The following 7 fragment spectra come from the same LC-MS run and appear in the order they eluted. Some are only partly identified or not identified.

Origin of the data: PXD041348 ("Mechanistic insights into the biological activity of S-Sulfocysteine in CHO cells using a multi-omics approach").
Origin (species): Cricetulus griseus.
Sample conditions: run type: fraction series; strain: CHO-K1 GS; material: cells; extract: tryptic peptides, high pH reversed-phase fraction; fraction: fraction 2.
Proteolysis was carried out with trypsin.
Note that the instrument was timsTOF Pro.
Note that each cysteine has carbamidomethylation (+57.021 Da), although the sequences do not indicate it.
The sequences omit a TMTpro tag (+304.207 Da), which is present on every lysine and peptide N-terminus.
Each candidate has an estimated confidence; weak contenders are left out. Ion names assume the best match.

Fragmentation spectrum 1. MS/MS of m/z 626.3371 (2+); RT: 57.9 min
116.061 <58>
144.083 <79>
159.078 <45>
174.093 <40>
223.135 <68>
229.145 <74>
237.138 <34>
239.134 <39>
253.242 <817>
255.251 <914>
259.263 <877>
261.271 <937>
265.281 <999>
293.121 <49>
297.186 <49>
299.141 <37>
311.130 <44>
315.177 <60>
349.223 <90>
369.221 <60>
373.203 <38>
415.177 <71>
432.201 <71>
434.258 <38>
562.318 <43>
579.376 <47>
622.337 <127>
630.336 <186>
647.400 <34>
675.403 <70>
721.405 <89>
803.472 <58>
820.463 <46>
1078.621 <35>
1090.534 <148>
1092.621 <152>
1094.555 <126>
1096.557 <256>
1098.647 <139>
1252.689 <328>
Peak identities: 415.177 = y3-NH3, 432.201 = y3, 622.337 = b3, 630.336 = y5, 721.405 = b4, 820.463 = b5
Possible sequences:
  TTDVVPCR (fairly high)
Modified residues: only the fixed ones
Precursor error: -1.4 ppm
Backbone bonds with an ion: 3 of 7
Order taken from the database: T1-D3, P6-R8

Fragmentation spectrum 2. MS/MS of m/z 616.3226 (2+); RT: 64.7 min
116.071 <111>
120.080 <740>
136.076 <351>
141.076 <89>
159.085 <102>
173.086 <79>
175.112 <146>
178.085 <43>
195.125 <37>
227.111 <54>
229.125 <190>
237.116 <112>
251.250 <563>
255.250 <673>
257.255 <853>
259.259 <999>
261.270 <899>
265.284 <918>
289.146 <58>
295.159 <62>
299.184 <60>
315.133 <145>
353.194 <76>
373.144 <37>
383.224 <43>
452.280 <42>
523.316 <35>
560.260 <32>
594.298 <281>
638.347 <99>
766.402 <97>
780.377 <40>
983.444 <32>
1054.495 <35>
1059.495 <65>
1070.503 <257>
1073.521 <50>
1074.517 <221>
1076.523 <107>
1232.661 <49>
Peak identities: 120.080 = Imm-F, 136.076 = Imm-Y, 229.125 = y2-NH3, 452.280 = b1, 523.316 = b2, 594.298 = y5, 638.347 = b3, 766.402 = b4, 780.377 = y7
Possible sequences:
  FADQYGAR (fairly high)
Modified residues: only the fixed ones
Precursor error: -0.9 ppm
Backbone bonds with an ion: 4 of 7
Order taken from the database: Y5-R8

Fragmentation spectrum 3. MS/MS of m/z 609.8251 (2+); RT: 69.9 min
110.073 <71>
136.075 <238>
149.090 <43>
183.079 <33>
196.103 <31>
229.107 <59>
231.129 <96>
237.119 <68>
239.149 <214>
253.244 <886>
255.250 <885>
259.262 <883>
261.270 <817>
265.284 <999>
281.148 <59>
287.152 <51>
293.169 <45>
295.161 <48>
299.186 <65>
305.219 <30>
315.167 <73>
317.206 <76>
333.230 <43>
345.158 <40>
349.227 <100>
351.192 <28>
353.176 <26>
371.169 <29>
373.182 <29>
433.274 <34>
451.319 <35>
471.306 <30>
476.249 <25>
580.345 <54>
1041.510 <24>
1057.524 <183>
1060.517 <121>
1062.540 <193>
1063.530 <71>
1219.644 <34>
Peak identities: 136.075 = Imm-Y, 433.274 = b1, 476.249 = y4, 580.345 = b2
Possible sequences:
  QFYSVDR (fairly high)
Modified residues: only the fixed ones
Precursor error: -0.7 ppm
Backbone bonds with an ion: 3 of 6
Order taken from the database: S4-R7

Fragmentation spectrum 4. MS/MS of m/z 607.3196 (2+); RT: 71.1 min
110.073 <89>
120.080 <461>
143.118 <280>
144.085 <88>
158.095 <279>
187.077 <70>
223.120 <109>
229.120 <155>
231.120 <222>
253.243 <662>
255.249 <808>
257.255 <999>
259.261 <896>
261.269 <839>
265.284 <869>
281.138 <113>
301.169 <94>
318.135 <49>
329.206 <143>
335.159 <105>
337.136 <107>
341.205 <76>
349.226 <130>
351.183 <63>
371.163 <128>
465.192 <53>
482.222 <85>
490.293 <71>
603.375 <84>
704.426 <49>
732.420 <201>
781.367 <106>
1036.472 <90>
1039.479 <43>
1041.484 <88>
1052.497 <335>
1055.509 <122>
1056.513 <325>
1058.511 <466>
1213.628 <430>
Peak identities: 120.080 = Imm-F, 158.095 = y1-NH3, 465.192 = y3-NH3, 482.222 = y3, 490.293 = b2, 603.375 = b3, 704.426 = a4, 732.420 = b4, 781.367 = y6, 1213.628 = parent
Possible sequences:
  QGLEFCR (fairly high)
Modified residues: only the fixed ones
Precursor error: +0.1 ppm
Backbone bonds with an ion: 4 of 6
Order taken from the database: F5-R7

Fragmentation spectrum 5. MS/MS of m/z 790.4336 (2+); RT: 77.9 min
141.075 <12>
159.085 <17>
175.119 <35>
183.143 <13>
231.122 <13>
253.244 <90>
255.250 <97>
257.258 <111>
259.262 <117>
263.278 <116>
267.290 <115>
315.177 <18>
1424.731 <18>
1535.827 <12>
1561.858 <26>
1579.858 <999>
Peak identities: 175.119 = y1, 1579.858 = parent
Possible sequences:
  AATGSAGTEELLR (low)

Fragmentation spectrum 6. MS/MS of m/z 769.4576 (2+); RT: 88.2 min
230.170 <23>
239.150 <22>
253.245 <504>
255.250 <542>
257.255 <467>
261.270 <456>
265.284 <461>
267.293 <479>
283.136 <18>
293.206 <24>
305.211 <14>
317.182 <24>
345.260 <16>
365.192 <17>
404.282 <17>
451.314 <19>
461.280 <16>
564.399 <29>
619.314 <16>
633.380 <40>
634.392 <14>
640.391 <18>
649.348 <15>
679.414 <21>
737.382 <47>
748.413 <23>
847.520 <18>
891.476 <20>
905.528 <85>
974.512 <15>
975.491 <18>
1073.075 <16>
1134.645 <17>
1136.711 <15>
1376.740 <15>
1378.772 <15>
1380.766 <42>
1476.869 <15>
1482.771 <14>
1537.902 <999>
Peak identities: 305.211 = cleaved tag, 404.282 = b1, 451.314 = y1, 564.399 = y2, 633.380 = b4, 905.528 = y5, 974.512 = b7, 1134.645 = y8, 1537.902 = parent
Possible sequences:
  VAASPEDLK (fairly high)
Modified residues: only the fixed ones
Precursor error: -0.1 ppm
Backbone bonds with an ion: 4 of 8
Order taken from the database: A2-S4, P5-D7

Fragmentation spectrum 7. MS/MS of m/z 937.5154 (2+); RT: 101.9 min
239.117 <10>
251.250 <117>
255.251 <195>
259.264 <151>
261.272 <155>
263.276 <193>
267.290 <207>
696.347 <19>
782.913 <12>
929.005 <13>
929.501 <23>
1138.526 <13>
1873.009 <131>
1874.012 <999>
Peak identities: 696.347 = b3, 929.005 = parent-NH3²⁺, 929.501 = parent-NH3²⁺+i, 1138.526 = b8, 1874.012 = parent
Possible sequences:
  FEDVGGNDATLK (low)